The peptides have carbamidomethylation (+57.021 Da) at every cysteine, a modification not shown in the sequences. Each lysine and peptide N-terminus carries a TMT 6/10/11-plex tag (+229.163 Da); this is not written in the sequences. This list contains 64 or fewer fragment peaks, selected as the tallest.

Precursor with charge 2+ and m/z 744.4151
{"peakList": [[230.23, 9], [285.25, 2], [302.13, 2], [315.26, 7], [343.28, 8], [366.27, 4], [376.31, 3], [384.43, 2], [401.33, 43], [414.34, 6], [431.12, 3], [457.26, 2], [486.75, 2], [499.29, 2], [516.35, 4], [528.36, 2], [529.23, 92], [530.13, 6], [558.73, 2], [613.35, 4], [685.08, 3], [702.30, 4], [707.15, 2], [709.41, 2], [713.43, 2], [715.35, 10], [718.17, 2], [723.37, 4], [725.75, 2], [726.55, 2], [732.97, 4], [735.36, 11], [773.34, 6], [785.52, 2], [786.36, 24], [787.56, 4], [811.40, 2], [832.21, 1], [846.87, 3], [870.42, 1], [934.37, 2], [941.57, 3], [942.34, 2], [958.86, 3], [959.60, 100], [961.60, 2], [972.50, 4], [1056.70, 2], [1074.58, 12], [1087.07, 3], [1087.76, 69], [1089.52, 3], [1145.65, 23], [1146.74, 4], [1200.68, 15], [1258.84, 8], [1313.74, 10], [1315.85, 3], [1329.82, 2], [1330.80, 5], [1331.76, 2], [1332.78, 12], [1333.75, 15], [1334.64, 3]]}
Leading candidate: LADWAWDLIR
Confidence: 0.99
Not ruled out: none found
Modified residues: only the fixed ones; Mass error: +1.4 ppm; Intensity explained: 77%; Bonds covered: 9 of 9; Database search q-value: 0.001; Organism: Paratrimastix pyriformis; Observed mass: 1486.816 Da; Specificity: one end was not made by the enzyme; Residues the ladder does not order: none
Assignments: 401.33 y3, 516.35 y4, 702.30 y5, 773.34 y6, 959.60 y7, 1074.58 y8, 1145.65 y9, 343.28 b1, 414.34 b2, 529.23 b3, 715.35 b4, 786.36 b5, 972.50 b6, 1087.76 b7, 1200.68 b8, 1313.74 b9, 941.57 y7-H2O, 315.26 a1, 735.36 precursor-H2O²⁺, 530.13 b3 M+1, 1146.74 y9 M+1

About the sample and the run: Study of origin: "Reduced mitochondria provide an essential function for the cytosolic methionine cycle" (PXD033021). The material is from Paratrimastix pyriformis. Experimental condition: material: cells; tmt channels: differential centrifugation subcellular fractions (LOPIT). The protein sample was treated with trypsin for digestion. Instrument used: Orbitrap Fusion. Fragmentation used: CID. Fragments were measured at unit resolution, so match them within 0.5 m/z.